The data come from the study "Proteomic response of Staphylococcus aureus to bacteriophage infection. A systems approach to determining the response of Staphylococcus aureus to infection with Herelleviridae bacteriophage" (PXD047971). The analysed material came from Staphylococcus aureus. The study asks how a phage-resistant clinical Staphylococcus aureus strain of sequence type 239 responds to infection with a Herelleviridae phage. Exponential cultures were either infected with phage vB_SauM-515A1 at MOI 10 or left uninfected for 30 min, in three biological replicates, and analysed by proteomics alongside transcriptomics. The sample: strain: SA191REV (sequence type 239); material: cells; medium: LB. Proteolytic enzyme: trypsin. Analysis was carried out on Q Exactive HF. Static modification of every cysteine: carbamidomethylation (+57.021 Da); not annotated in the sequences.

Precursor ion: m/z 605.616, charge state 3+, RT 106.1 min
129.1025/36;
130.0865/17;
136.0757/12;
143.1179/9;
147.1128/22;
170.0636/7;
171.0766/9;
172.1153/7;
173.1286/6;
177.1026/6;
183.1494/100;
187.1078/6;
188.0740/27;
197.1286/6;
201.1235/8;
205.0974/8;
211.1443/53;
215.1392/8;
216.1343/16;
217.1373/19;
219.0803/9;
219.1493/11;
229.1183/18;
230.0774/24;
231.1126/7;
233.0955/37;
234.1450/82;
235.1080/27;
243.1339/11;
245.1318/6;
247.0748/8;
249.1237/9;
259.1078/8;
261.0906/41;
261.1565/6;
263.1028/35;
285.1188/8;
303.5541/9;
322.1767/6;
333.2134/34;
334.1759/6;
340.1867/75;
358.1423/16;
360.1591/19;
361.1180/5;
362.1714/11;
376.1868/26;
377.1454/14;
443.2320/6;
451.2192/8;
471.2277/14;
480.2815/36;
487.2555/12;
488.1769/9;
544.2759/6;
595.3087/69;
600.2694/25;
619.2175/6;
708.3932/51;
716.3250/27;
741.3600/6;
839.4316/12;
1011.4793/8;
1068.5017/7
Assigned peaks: 129.10 y1-H2O; 130.09 y1-NH3; 147.11 y1; 216.13 y2-H2O; 230.08 int. GGD; 233.10 a2; 234.15 y2; 261.09 b2; 322.18 int. EPI-H2O; 333.21 y3; 334.18 int. FVS; 340.19 int. EPI; 358.14 b3; 360.16 int. DMI; 361.12 int. GGDM; 362.17 int. DFV; 376.19 int. IDF; 377.15 int. FGGD; 443.23 a4; 471.23 b4; 480.28 y4; 487.26 int. PIEF; 544.28 int. PIEFG; 595.31 y5; 600.27 b5; 708.39 y6; 839.43 y7; 1011.48 y9; 1068.50 y10
Peptide matches:
- MEPIEFGGDMIDFVSK	99%
Modifications: none | Molecular formula: C81H123N17O26S2 | Cleavages seen: 13 of 15 | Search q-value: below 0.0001 | From protein: Probable cysteine desulfurase (csd, P63518) | Location: 249-264 | Organism: Staphylococcus aureus | Neutral mass: 1813.826 Da | Order taken from the database: M1-E2, G8-D9